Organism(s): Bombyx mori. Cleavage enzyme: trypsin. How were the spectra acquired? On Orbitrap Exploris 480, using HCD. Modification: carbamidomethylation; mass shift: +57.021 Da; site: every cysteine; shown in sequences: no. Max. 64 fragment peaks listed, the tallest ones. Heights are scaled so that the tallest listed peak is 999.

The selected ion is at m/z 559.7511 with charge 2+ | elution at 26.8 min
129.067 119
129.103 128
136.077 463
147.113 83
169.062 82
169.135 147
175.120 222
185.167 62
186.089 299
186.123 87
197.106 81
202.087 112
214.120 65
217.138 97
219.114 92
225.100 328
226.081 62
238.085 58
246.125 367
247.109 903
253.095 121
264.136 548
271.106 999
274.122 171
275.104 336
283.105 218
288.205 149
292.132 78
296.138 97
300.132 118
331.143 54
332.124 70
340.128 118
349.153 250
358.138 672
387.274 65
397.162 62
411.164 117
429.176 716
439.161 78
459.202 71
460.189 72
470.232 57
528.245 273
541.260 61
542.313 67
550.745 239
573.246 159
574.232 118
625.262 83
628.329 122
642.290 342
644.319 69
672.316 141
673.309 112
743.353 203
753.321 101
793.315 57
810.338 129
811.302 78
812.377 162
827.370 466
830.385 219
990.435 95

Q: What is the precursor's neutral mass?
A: The neutral mass is 1117.488 Da, from (m/z − 1.00728) × 2.

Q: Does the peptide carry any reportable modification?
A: No modification to report.

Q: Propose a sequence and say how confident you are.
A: QYGQNVASHD
Confidence in the match: near certain, 99%
Runners-up: none in contention

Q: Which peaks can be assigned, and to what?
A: y2 271.106, y3 358.138, y4 429.176, y5 528.245, y6 642.290, y8 827.370, y9 990.435, b2 292.132, b3 349.153, y2-H2O 253.095, y3-H2O 340.128, y4-H2O 411.164, y6-NH3 625.262, y7-NH3 753.321, y8-NH3 810.338, b2-H2O 274.122, b2-NH3 275.104, b3-H2O 331.143, b3-NH3 332.124, b4-H2O 459.202, b4-NH3 460.189, b5-H2O 573.246, b5-NH3 574.232, b6-H2O 672.316, b7-H2O 743.353, b8-H2O 830.385, a2 264.136, precursor-H2O²⁺ 550.745, int(GQ) 186.089, int(NV-CO) 186.123, int(SH-CO) 197.106, int(NV) 214.120, int(SH) 225.100, int(ASH) 296.138, int(GQN) 300.132, Y immonium 136.077

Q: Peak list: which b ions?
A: b2 and b3.

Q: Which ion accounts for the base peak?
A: That peak, m/z 271.106, is y2: the last 2 residues (HD), charge 1+.